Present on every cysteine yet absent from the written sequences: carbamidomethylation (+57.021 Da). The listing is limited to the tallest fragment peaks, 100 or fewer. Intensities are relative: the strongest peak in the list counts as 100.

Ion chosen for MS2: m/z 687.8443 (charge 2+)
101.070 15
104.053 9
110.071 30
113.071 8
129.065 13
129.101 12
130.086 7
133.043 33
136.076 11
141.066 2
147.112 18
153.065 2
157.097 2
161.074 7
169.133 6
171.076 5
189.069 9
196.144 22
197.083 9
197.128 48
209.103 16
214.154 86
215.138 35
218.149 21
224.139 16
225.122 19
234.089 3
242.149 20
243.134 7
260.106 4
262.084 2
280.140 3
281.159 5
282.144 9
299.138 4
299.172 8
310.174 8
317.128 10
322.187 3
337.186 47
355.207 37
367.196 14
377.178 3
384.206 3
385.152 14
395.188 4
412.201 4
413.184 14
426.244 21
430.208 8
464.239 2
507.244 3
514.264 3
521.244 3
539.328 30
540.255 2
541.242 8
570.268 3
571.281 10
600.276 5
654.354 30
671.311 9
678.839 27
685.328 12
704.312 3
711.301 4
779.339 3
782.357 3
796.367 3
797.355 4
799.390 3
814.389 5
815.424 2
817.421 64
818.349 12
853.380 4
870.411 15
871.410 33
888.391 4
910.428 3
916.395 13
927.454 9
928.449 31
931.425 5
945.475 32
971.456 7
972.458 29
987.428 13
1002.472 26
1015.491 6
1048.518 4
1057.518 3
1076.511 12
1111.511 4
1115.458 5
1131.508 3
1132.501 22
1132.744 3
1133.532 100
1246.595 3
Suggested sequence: QIGMQYDLAHAK
How sure: 0.99
Alternatives: none in contention
Modifications: none
Elemental formula: C60H95N17O18S
Calculated mass: 1373.6762 Da
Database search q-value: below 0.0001
Protein: Calpain catalytic domain-containing protein (SMACR_04079, A0A8S8ZMG9)
Matched peaks: a(1) (101.070), imm M (104.053), imm H (110.071), y(1)-18 (129.101), y(1)-17 (130.086), imm Y (136.076), y(1) (147.112), internal GM-28 (161.074), internal GM (189.069), internal AH (209.103), a(2) (214.154), y(2) (218.149), b(2)-18 (224.139), b(2)-17 (225.122), b(2) (242.149), internal MQ (260.106), internal AHA (280.140), b(3)-18 (281.159), b(3)-17 (282.144), b(3) (299.172), internal GMQ (317.128), internal LAH (322.187), y(3) (355.207), b(4)-18 (412.201), b(4)-17 (413.184), y(4) (426.244), b(4) (430.208), y(8)-18(2+) (464.239), y(5) (539.328), b(5)-18 (540.255), b(5)-17 (541.242), b(10)-18(2+) (570.268), y(6) (654.354), parent-18(2+) (678.839), y(7) (817.421), b(7)-18 (818.349), y(8)-17 (928.449), b(8)-18 (931.425), y(8) (945.475), b(9)-18 (1002.472), y(9) (1076.511), y(10) (1133.532)
Another precursor seems to contribute: ELCTGQNGFGYK/2 at m/z 687.31, with b(2) (243.134), y(2) (310.174), y(3) (367.196), y(4) (514.264), y(5) (571.281), y(6) (685.328), y(8) (870.411), y(9) (971.456)

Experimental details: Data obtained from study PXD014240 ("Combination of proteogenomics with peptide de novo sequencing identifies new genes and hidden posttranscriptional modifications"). The sample analysed here came from Sordaria macrospora. Recorded for this sample: strain: R19027 (wild type); genotype: wild type; genome: PRJNA391581; material: mycelium; time: 7 days; medium: BMM liquid medium; method: trypsin digestion, pH 8. Protein cleavage by trypsin.